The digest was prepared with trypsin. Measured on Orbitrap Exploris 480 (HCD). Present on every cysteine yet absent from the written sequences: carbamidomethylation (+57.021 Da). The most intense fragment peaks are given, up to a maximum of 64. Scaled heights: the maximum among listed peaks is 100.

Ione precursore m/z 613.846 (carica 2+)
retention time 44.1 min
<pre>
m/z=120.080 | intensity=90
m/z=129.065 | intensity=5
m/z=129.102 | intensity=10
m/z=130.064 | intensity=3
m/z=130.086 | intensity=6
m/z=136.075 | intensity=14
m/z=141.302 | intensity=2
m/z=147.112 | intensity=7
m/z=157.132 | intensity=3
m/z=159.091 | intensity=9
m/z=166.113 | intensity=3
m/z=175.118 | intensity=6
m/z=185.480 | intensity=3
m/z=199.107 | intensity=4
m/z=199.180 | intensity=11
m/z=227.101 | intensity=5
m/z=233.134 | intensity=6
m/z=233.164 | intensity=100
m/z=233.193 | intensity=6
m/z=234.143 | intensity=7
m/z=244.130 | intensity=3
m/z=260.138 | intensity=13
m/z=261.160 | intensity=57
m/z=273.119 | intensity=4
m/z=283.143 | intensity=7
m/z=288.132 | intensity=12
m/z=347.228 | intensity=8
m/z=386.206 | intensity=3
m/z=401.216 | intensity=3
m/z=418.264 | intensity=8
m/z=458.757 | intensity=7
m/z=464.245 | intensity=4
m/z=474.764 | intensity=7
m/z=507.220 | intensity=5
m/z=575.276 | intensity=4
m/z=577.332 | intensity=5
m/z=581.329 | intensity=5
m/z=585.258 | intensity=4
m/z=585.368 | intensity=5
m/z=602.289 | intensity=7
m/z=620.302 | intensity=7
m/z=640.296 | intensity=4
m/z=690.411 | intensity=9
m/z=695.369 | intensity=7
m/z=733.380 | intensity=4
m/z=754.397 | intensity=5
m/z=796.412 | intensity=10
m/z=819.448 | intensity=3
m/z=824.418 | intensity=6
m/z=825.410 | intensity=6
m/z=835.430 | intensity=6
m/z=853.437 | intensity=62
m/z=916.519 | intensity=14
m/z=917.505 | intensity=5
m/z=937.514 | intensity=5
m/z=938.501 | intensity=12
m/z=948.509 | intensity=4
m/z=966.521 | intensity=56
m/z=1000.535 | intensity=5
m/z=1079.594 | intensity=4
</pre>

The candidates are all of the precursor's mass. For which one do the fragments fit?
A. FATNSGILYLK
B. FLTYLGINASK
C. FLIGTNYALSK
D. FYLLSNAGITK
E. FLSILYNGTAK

C.

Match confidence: high
Peak assignments: 233.164 (a2), 120.080 (imm F), 853.437 (y8), 261.160 (b2), 966.521 (y9), 136.075 (imm Y), 796.412 (y7), 129.102 (y1-H2O), 418.264 (y4), 347.228 (y3), 147.112 (y1), 234.143 (y2), 695.369 (y6), 474.764 (y9-H2O^2+), 835.430 (y8-H2O), 130.086 (y1-NH3), 581.329 (y5), 948.509 (y9-H2O), 273.119 (internal-GTN), 1079.594 (y10)